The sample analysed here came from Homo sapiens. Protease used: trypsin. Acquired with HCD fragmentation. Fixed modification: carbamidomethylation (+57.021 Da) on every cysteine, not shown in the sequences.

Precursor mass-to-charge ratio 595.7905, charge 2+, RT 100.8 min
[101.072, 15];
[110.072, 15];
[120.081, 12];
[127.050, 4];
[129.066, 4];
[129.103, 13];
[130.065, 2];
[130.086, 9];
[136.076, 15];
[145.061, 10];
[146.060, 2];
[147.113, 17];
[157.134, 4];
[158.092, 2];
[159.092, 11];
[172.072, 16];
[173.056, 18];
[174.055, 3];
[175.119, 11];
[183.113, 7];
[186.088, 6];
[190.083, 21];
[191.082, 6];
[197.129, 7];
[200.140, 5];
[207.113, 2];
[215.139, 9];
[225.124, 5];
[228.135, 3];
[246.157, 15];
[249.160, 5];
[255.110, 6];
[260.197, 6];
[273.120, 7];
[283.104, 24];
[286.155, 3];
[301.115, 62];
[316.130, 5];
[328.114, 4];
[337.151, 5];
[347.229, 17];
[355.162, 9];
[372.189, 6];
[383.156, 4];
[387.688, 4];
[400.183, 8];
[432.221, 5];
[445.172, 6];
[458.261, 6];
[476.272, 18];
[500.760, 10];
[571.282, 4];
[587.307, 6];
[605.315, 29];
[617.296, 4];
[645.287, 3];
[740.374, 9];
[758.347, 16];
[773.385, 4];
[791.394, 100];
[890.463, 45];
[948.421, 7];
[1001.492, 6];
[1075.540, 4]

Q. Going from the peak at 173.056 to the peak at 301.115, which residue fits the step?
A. Measured gap 128.059 versus residue mass 128.059: a match to glutamine (Q).

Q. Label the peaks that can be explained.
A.
147.11,y(1)
260.20,y(2)
347.23,y(3)
476.27,y(4)
605.32,y(5)
791.39,y(6)
890.46,y(7)
1075.54,y(9)
173.06,b(2)
301.12,b(3)
400.18,b(4)
129.10,y(1)-H2O
130.09,y(1)-NH3
458.26,y(4)-H2O
587.31,y(5)-H2O
773.39,y(6)-H2O
387.69,y(6)-NH3++
1001.49,y(8)-NH3
500.76,y(8)-H2O++
283.10,b(3)-H2O
383.16,b(4)-NH3
145.06,a(2)
273.12,a(3)
372.19,a(4)
158.09,int. GQ-CO
186.09,int. GQ
200.14,int. QV-CO
228.14,int. QV
286.16,int. VW
316.13,int. WE
445.17,int. WEE
101.07,immonium Q
159.09,immonium W

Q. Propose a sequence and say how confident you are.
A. N(deam)GQVWEESLK
Probability correct: 0.99

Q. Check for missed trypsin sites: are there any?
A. None present.

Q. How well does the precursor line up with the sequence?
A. Against the calculated m/z of 595.7880, the error is +4.1 ppm.